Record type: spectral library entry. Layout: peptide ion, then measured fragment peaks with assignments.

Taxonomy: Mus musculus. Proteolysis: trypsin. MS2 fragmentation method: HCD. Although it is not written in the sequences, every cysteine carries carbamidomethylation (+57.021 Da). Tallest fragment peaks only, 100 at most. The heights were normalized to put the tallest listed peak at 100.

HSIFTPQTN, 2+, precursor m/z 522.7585
101.071 / 12% imm(Q)
102.055 / 4%
110.071 / 72% imm(H)
112.087 / 3%
115.087 / 28%
116.034 / 3% y1-NH3
120.081 / 10% imm(F)
128.082 / 20%
129.066 / 5%
129.102 / 9%
133.061 / 78% y1
133.065 / 3%
136.076 / 7%
147.113 / 4%
158.092 / 5%
171.149 / 3%
173.128 / 5% internal SI-CO
175.119 / 21%
180.077 / 4%
185.092 / 5%
185.165 / 3%
197.103 / 5% a2
198.124 / 7% internal PQ-CO
199.071 / 6%
201.123 / 6% internal SI
207.088 / 4% b2-H2O
211.119 / 34%
216.098 / 11% y2-H2O
217.082 / 23% y2-NH3
225.098 / 47% b2
226.118 / 39% internal PQ
229.130 / 3%
230.113 / 3% internal QT
234.108 / 49% y2
235.119 / 3%
239.114 / 61%
240.098 / 9%
246.156 / 3%
284.648 / 3% b5-H2O^2+
290.161 / 6%
297.155 / 4%
299.136 / 3%
300.063 / 3%
302.161 / 4%
309.156 / 4% internal TPQ-H2O
310.139 / 5%
319.175 / 3%
320.172 / 6% b3-H2O
324.203 / 4%
325.187 / 6%
326.146 / 4%
327.130 / 8%
327.166 / 16% internal TPQ
333.173 / 3% b6-H2O^2+
338.182 / 22% b3
341.687 / 3%
344.156 / 6% y3-H2O
350.692 / 3%
352.198 / 30%
353.182 / 15%
406.204 / 4% b7^2+
407.155 / 3%
419.193 / 3%
423.271 / 6%
424.183 / 17%
441.209 / 17% y4-H2O
442.193 / 10% y4-NH3
451.266 / 19%
455.205 / 4%
457.256 / 5% a4
459.220 / 11% y4
467.240 / 5% b4-H2O
473.215 / 4%
485.251 / 25% b4
505.242 / 4%
505.272 / 3%
510.266 / 3%
513.772 / 22%
540.292 / 5%
541.276 / 4%
542.272 / 7%
550.277 / 13%
558.304 / 5% a5
568.287 / 62% b5-H2O
576.276 / 8%
586.298 / 55% b5
590.325 / 3%
593.304 / 100%
635.352 / 3%
665.340 / 3% b6-H2O
683.351 / 4% b6
692.372 / 23%
700.375 / 6%
783.414 / 3% a7
793.401 / 5% b7-H2O
805.457 / 43%
811.410 / 14% b7
851.496 / 3%
894.450 / 3% b8-H2O
916.489 / 4%
Match probability: 0.99

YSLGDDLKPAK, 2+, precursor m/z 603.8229
101.071 / 14%
102.055 / 4%
110.071 / 6%
112.087 / 2%
115.087 / 2%
117.102 / 4%
119.049 / 3%
120.081 / 3%
128.082 / 2%
129.066 / 8%
129.103 / 30% y1-H2O
130.065 / 2%
130.087 / 7% y1-NH3
136.076 / 100% imm(Y)
146.093 / 5%
147.113 / 15% y1
155.082 / 2%
157.097 / 2%
169.098 / 3% internal PA
170.060 / 2%
171.113 / 3% internal LG
173.129 / 14%
175.119 / 10%
178.087 / 5%
199.181 / 2%
201.124 / 7% y2-NH3
217.134 / 2%
218.150 / 3% y2
223.108 / 27% a2
226.119 / 2%
227.176 / 2%
233.093 / 8% b2-H2O
234.145 / 6%
242.150 / 3%
242.187 / 3% internal LK
243.092 / 2%
249.160 / 9%
251.103 / 19% b2
258.156 / 9%
271.087 / 3%
272.071 / 4%
274.066 / 3%
286.140 / 2% internal LGD
288.083 / 7% internal GDD
289.097 / 3%
297.193 / 3% y3-H2O
312.166 / 2%
315.204 / 28% y3
322.155 / 8%
329.194 / 4%
341.076 / 2%
346.177 / 5% b3-H2O
347.230 / 3%
360.156 / 4%
373.171 / 6% internal SLGD
390.210 / 4%
401.168 / 12% internal LGDD
401.216 / 4%
422.233 / 5% y8^2+
430.206 / 5%
443.299 / 6% y4
470.189 / 3%
476.273 / 3%
478.775 / 9% y9^2+
486.258 / 4%
488.199 / 2%
489.279 / 6%
494.204 / 5%
514.252 / 4%
522.291 / 6% y10^2+
529.271 / 3%
556.383 / 8% y5
575.293 / 3%
583.275 / 2%
585.268 / 2%
585.805 / 3%
593.274 / 2%
594.318 / 25%
601.284 / 2%
616.307 / 3%
642.352 / 5%
660.336 / 2%
671.410 / 6% y6
673.401 / 6%
674.404 / 10%
680.306 / 2%
697.355 / 2%
785.436 / 3%
786.438 / 9% y7
801.460 / 4%
802.463 / 10%
825.449 / 2% y8-H2O
843.459 / 42% y8
881.428 / 2%
914.545 / 2%
915.547 / 7%
917.552 / 9%
956.544 / 20% y9
1043.576 / 16% y10
1077.580 / 2%
Match probability: 0.99

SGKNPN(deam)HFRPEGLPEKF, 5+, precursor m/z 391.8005
102.055 / 1% imm(E)
110.071 / 5% imm(H)
112.112 / 2%
117.066 / 1% a2
120.081 / 6% imm(F)
129.102 / 21%
132.077 / 1%
141.066 / 1%
147.113 / 2%
149.023 / 100%
166.086 / 1% y1
167.034 / 27%
186.087 / 2%
186.124 / 2%
226.154 / 1%
227.102 / 3%
240.134 / 7%
251.636 / 1% y4-H2O^2+
252.109 / 1%
254.150 / 2%
258.145 / 1%
260.642 / 7% y4^2+
273.155 / 1% b3
294.181 / 3% y2
326.168 / 1%
351.190 / 3%
354.674 / 1%
355.196 / 1% internal PEK
358.873 / 1%
359.703 / 2%
362.680 / 2%
368.672 / 1% b7^2+
373.208 / 1%
383.189 / 3%
387.198 / 3% b4
405.212 / 4% y3-H2O
413.208 / 1%
422.538 / 5% b11^3+
423.225 / 2% y3
432.214 / 2%
435.542 / 2%
435.875 / 2%
441.546 / 10% b12^3+
468.719 / 1%
469.908 / 2%
484.256 / 4% b5
486.267 / 1%
512.224 / 1%
520.279 / 3% y4
525.741 / 2%
587.293 / 2%
599.278 / 1% b6
618.299 / 1%
633.304 / 2% b11^2+
647.818 / 2%
653.311 / 1% internal PN(deam)HFR
653.804 / 1%
661.815 / 12% b12^2+
724.351 / 2%
936.431 / 3%
1050.475 / 1%
Match probability: 0.90

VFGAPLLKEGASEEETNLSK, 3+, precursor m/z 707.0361
101.071 / 9% internal GA-CO
102.055 / 11% imm(E)
110.071 / 11%
112.087 / 3%
115.087 / 4%
120.081 / 92% imm(F)
129.066 / 6% internal GA
129.102 / 47% y1-H2O
130.065 / 3%
130.087 / 8% y1-NH3
136.076 / 9%
140.071 / 4%
145.061 / 3%
147.113 / 20% y1
174.055 / 4%
175.119 / 6%
183.149 / 13% internal PL-CO
185.092 / 4%
185.165 / 3%
201.124 / 4% internal LS
203.103 / 7% internal ET-CO
205.097 / 11% internal FG
211.144 / 23% internal PL
213.087 / 8% internal ET-H2O
215.139 / 4%
216.135 / 3% y2-H2O
217.082 / 3% internal SE
219.150 / 68% a2
221.129 / 6%
226.119 / 8% internal GAP
228.135 / 3% internal NL
231.098 / 6% internal ET
234.145 / 11% y2
240.135 / 4%
242.186 / 9% internal LK
244.166 / 13%
247.144 / 30% b2
249.124 / 4%
273.160 / 4%
275.208 / 4%
276.135 / 6% internal FGA
304.166 / 56% b3
311.208 / 6%
324.229 / 10% internal PLL
339.203 / 9% internal GAPL
347.172 / 5%
347.209 / 7% a4
347.230 / 6% y3
375.204 / 7% b4
386.115 / 4%
424.293 / 4%
433.173 / 10%
452.288 / 7%
452.325 / 5% internal PLLK
461.272 / 6% y4
476.251 / 8%
493.278 / 12%
510.268 / 4%
561.269 / 5%
562.320 / 9% y5
563.357 / 3%
579.279 / 3%
581.367 / 6% internal PLLKE
582.304 / 5%
609.300 / 4%
627.309 / 40%
651.322 / 5%
652.304 / 3%
663.383 / 10%
669.331 / 13%
687.342 / 100%
689.367 / 7%
691.369 / 5% y6
699.843 / 3%
709.425 / 8%
711.342 / 9% y13^2+
711.844 / 9% y13^2+ isotope
767.885 / 9% y14^2+
773.383 / 3%
820.407 / 9% y7
824.426 / 3% y15^2+
840.440 / 4%
863.950 / 3% y16-H2O^2+
864.948 / 4%
872.953 / 33% y16^2+
918.438 / 3%
936.447 / 11%
936.983 / 16% y18^2+
949.449 / 5% y8
1010.517 / 8% y19^2+
1036.480 / 10% y9
1037.494 / 15%
1107.520 / 6% y10
1164.539 / 21% y11
1184.562 / 5%
1275.569 / 5% y12-H2O
1276.567 / 5% y12-NH3
1293.583 / 23% y12
1421.680 / 16% y13
1534.769 / 7% y14
Match probability: 0.99

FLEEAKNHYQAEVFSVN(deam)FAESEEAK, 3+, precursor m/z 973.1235
101.071 / 8% imm(Q)
102.055 / 10% imm(E)
120.081 / 100% imm(F)
129.102 / 17% y1-H2O
130.086 / 8% y1-NH3
136.076 / 17% imm(Y)
138.055 / 16%
147.113 / 14% y1
159.077 / 6%
159.113 / 6%
168.066 / 9%
175.119 / 10%
187.072 / 6%
201.087 / 9% internal EA
201.124 / 7% y2-NH3
204.087 / 9%
217.083 / 6% internal ES
217.098 / 5% internal FS-H2O
218.150 / 14% y2
233.165 / 87% a2
235.108 / 12% internal FS
243.135 / 6% internal LE
244.093 / 7%
259.093 / 7% internal EE
261.160 / 46% b2
263.103 / 5% internal N(deam)F
290.088 / 6%
292.130 / 6% internal YQ
316.166 / 5%
322.188 / 5%
329.146 / 6% internal QAE
329.182 / 7% y3-H2O
330.132 / 5% internal EEA
334.140 / 5% internal N(deam)FA
347.193 / 7% y3
362.073 / 10%
390.203 / 15% b3
463.184 / 6% internal N(deam)FAE
471.247 / 5%
476.237 / 8% y4
519.247 / 6% b4
545.295 / 5%
552.778 / 10%
563.267 / 26% y5
566.776 / 6% b9^2+
575.289 / 6%
600.768 / 6%
630.805 / 18% b10^2+
657.316 / 5% b11-H2O^2+
657.814 / 9% b11-NH3^2+
666.324 / 16% b11^2+
692.311 / 13% y6
716.847 / 11%
717.350 / 13%
722.333 / 7% b12-NH3^2+
722.836 / 9% b12-NH3^2+ isotope
730.845 / 48% b12^2+
731.346 / 49% b12^2+ isotope
742.364 / 7%
743.313 / 5%
758.374 / 5%
763.348 / 29% y7
766.386 / 8%
766.883 / 12%
771.378 / 5% b13-H2O^2+
771.869 / 5% b13-NH3^2+
780.379 / 19% b13^2+
824.398 / 5%
854.421 / 5%
871.409 / 9%
872.398 / 6%
888.427 / 5% b15-H2O^2+
888.927 / 13%
897.934 / 6%
910.417 / 41% y8
942.442 / 10%
969.482 / 11% b8
970.483 / 13%
1000.455 / 5%
1008.422 / 6% y9-NH3
1025.444 / 91% y9
1071.485 / 12%
1124.512 / 25% y10
1132.547 / 8% b9
1133.550 / 9% b9 isotope
1200.533 / 10%
1201.533 / 10%
1211.546 / 43% y11
1260.609 / 5% b10
1261.601 / 5%
1299.604 / 6%
1329.605 / 9%
1358.614 / 36% y12
1359.616 / 37% y12 isotope
1457.686 / 9% y13
1458.685 / 11% y13 isotope
1460.682 / 8% b12
1559.750 / 7% b13
1587.736 / 5%
1658.762 / 6%
Match probability: 0.99